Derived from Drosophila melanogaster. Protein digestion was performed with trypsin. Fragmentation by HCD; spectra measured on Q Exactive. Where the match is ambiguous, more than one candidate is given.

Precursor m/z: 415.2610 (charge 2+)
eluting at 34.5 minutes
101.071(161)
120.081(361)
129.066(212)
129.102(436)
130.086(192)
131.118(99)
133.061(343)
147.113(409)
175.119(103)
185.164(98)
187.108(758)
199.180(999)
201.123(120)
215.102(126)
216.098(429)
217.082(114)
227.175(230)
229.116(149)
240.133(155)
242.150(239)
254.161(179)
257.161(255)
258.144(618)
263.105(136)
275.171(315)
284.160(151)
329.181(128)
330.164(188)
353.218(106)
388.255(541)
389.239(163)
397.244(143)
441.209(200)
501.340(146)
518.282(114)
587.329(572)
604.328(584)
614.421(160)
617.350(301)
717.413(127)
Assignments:
147.113 → y1
275.171 → y2
388.255 → y3
501.340 → y4
614.421 → y5
216.098 → b2
329.181 → b3
129.102 → y1-H2O
130.086 → y1-NH3
257.161 → y2-H2O
258.144 → y2-NH3
101.071 → imm. Q
Candidate peptides:
1) TNLILQK (high)
PTMs: none
Mass error: +0.7 ppm
Matched intensity: 35%
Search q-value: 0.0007
Protein match: Huntingtin interacting protein 1 (Hip1, Q8MQJ8)
Protein's organism: Drosophila melanogaster
Observed mass: 828.507 Da